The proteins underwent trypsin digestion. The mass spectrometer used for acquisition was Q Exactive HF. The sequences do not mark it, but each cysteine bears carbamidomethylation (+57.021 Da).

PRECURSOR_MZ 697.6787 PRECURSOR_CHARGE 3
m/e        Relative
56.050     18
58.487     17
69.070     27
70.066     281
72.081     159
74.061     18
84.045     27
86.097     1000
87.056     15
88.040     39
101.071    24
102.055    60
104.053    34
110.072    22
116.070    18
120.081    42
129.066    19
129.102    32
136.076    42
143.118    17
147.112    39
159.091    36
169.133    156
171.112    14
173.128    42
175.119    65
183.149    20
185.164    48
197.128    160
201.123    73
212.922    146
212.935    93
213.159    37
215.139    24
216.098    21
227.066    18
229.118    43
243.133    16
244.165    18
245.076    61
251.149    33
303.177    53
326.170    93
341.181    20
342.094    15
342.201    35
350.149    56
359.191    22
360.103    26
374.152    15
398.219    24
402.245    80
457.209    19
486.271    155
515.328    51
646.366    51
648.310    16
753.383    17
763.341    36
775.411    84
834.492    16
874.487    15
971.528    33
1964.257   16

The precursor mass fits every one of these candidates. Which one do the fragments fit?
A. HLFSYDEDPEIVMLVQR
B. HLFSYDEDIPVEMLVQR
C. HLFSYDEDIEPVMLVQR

B. The matched b and y ions number 10 for A, 14 for B and 12 for C.

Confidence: 99%
Fragment annotation: 175.12: y1 +R | 303.18: y2 +Q | 402.25: y3 +V | 515.33: y4 +L | 646.37: y5 +M | 775.41: y6 +E | 874.49: y7 +V | 971.53: y8 +P | 486.27: y8++ | 251.15: b2 +HL | 398.22: b3 +F | 243.13: b4++ +S | 648.31: b5 +Y | 763.34: b6 +D | 169.13: int. PV-CO | 185.16: int. LV-CO | 197.13: int. PV | 201.12: int. DI-CO | 213.16: int. LV | 227.07: int. DE-H2O | 229.12: int. DI | 245.08: int. DE | 326.17: int. DIP | 342.09: int. DED-H2O | 360.10: int. DED | 457.21: int. PVEM | 70.07: immonium P | 72.08: immonium V | 84.05: immonium E-H2O | 86.10: immonium L/I | 88.04: immonium D | 101.07: immonium Q | 102.06: immonium E | 104.05: immonium M | 110.07: immonium H | 120.08: immonium F | 136.08: immonium Y